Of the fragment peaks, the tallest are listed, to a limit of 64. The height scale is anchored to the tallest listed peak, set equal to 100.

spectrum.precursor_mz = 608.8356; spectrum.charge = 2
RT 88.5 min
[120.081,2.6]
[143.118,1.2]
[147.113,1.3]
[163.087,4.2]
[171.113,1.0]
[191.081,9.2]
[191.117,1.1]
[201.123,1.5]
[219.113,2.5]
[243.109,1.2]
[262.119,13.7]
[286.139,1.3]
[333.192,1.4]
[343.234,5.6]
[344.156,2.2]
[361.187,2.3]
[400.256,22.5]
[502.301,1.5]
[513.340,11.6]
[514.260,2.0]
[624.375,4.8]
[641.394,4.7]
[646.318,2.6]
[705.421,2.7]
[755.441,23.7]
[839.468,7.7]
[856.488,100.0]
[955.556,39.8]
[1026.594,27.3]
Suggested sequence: [Carbamyl]-FAVTNQIGPVK, probability 80%; another sequence or form, probability 20%
Measured neutral mass: 1215.657 Da
Assigned peaks: 120.081 = immonium F | 143.118 = AV-CO internal | 147.113 = y1+ | 163.087 = a1+ | 171.113 = AV internal | 191.081 = b1+ | 201.123 = VT internal | 243.109 = NQ internal | 262.119 = b2+ | 333.192 = a3+ | 343.234 = y3+ | 344.156 = TNQ internal | 361.187 = b3+ | 400.256 = y4+ | 513.340 = y5+ | 624.375 = y6-NH3+ | 641.394 = y6+ | 755.441 = y7+ | 839.468 = y8-NH3+ | 856.488 = y8+ | 955.556 = y9+ | 1026.594 = y10+

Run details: Material from Homo sapiens was analysed. Experimental condition: clinical group: ovarian cancer metastasis; extract: ECM enrichment, urea solubilization, trypsin digest. Proteolytic enzyme: trypsin. For these measurements the instrument was Q Exactive.